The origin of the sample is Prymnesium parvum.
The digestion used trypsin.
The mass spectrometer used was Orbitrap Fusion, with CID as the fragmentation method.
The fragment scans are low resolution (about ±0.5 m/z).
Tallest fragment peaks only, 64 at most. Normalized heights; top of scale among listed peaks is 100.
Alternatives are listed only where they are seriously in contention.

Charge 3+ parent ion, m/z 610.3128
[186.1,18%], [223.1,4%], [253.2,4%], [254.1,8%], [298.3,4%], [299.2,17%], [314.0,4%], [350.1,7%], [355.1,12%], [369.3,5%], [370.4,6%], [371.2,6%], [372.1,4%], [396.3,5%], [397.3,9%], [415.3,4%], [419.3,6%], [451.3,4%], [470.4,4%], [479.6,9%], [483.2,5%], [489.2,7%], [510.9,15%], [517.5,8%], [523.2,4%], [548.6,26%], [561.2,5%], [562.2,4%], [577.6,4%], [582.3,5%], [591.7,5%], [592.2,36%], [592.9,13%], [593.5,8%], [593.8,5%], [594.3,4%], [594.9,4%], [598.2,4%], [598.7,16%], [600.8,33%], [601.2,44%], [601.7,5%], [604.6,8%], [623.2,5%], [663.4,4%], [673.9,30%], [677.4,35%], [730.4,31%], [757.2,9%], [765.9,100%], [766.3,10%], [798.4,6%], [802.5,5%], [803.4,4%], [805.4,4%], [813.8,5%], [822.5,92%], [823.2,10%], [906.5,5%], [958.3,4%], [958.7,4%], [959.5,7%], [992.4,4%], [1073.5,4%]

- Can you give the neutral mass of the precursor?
  Take the m/z, subtract 1.00728, multiply what remains by 3, and you get 1827.917 Da.

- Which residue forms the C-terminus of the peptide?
  Arginine, R.

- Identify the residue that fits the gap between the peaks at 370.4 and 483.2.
  Subtraction gives 112.8, which matches the residue mass of leucine or isoleucine (L/I) (113.1).

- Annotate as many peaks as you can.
  - y8 2+, 479.6
- y11 2+ +TC[Carbamidomethyl]K, 673.9
- y12 2+ +L, 730.4
- y13 2+ +A, 765.9
- y13 3+, 510.9
- y14 2+ +L, 822.5
- b2 +GQ, 186.1
- b3 +L, 299.2
- b4 +A, 370.4
- b5 +L, 483.2
- b11 2+, 601.2
- y2-H2O, 254.1
- y13-H2O 2+, 757.2
- b11-H2O 2+, 592.2

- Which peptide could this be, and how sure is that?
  {"GQLALTC[Carbamidomethyl]KEEAAERPR": "99%"}

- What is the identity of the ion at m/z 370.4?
  The m/z 370.4 peak is b4, meaning the first 4 residues (GQLA), charge 1+.